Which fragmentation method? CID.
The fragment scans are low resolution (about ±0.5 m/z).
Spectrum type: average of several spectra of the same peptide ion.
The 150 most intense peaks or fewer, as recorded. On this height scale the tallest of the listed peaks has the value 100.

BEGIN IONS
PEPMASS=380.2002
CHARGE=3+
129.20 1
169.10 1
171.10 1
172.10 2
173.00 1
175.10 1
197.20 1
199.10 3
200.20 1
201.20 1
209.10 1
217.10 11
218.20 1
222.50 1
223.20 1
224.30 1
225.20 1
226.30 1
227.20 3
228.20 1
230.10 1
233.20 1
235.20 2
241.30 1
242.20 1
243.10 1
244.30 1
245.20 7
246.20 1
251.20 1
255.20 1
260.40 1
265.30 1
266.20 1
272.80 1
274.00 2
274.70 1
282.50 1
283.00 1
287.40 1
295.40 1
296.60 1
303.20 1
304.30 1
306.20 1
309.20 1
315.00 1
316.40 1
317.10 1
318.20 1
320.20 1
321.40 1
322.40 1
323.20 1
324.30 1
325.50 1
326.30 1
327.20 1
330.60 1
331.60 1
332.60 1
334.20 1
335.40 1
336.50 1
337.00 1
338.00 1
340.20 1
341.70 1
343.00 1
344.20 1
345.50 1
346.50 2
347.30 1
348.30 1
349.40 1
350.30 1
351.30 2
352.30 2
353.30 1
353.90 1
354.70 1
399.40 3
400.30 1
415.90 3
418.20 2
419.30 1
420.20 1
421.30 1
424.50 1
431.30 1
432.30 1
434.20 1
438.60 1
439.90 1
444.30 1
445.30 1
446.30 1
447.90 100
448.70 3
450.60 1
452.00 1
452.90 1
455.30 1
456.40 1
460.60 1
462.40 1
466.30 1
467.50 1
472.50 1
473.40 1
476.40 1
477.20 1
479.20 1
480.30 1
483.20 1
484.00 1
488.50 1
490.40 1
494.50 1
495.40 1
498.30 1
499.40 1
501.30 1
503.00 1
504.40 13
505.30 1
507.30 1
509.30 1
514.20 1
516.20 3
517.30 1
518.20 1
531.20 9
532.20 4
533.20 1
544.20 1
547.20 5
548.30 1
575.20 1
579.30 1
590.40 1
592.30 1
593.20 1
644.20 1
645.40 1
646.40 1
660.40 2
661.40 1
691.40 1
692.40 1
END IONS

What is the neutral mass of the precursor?
1137.579 Da. Working: subtract the proton mass 1.00728 from the m/z, then multiply by 3.

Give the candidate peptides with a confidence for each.
MLPHIPQM(+15.99)R
Posterior probability: 0.99

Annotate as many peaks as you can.
547.20	y4
399.40	y6++
447.90	y7++
504.40	y8++
245.20	b2
227.20	b2-H2O
217.10	a2
548.30	y4 isotope